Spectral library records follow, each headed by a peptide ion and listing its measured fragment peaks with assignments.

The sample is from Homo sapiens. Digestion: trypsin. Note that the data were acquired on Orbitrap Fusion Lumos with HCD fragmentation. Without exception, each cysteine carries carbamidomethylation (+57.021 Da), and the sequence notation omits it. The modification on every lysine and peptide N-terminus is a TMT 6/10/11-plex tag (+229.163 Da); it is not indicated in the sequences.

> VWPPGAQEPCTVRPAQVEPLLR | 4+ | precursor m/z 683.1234
110.071 5
120.081 3
136.075 3
175.118 12 y1
178.330 8
230.095 3
230.170 10 intact tag
240.098 3 QE-H2O internal
241.081 4
252.133 3 PPG internal
258.110 3 QE internal
258.163 4
271.176 3 y2-NH3
292.691 28
301.244 6 a1
306.689 5
323.172 3 PPGA internal
329.239 22 b1
354.179 3 PGAQ internal
376.277 7
383.726 6
419.247 4 y7-NH3(2+)
433.298 3
451.230 6 PPGAQ internal
455.733 3
471.327 3
481.315 3 y4-NH3
483.311 3
487.322 5 a2
489.360 3
498.340 21 y4
515.318 61 b2
545.972 8 y14(3+)
546.385 4
547.798 3
569.786 3
580.272 6 PPGAQE internal
612.370 6 b3
627.381 3 y5
639.387 3 y11(2+)
639.889 3 y11(2+)+i
689.913 14 y12(2+)
726.453 3 y6
766.445 21 b5
769.928 17 y13(2+)
772.941 3
803.434 3
809.478 5
809.942 5 y14-NH3(2+)
810.458 5
818.454 100 y14(2+)
837.481 19 b6
873.968 4 y15-H2O(2+)
882.974 12 y15(2+)
938.495 4 b15(2+)
947.001 6 y16(2+)
965.535 6 b7
1011.029 5 y18(2+)
1022.595 15 y9
1051.542 3
1059.562 3 y19(2+)
1060.061 6 y19(2+)+i
1094.579 6 b8
1138.563 8
Estimated confidence: 99%